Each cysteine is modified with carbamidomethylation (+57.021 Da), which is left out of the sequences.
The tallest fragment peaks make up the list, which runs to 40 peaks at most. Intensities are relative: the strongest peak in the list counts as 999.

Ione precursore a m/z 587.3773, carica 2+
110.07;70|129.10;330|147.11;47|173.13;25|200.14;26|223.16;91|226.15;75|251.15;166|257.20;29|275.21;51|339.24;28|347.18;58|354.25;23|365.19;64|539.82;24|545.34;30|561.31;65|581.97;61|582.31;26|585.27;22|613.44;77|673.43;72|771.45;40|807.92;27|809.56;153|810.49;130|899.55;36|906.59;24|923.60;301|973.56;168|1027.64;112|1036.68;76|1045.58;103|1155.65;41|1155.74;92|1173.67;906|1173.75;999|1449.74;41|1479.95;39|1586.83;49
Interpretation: HLNPVPIKKK (prob. 99%)
PTMs: none | Formula: C55H96N16O12 | Precursor error: +0.6 ppm | Cleavages seen: 7 of 9 | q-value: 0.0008 | Source protein: Putative protein T-ENOL (CDIPTOSP, P0DO92) | Residues: 56-65 | Organism: Homo sapiens | Observed mass: 1172.740 Da
Explained peaks: 1173.75 -> precursor+, 129.10 -> y_1-H2O+, 923.60 -> y_8+, 251.15 -> b_2+, 809.56 -> y_7+, 1027.64 -> b_9+, 223.16 -> a_2+, 613.44 -> y_5+, 1036.68 -> y_9+, 110.07 -> H immonium, 561.31 -> b_5+, 365.19 -> b_3+, 347.18 -> b_3-H2O+, 275.21 -> y_2+, 147.11 -> y_1+, 771.45 -> b_7+, 899.55 -> b_8+, 257.20 -> y_2-H2O+, 339.24 -> internal PIK

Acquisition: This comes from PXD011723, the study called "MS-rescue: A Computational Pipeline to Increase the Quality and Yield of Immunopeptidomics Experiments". Taxon: Homo sapiens. Undigested sample; no protease applied. Source instrument: Orbitrap Fusion Lumos.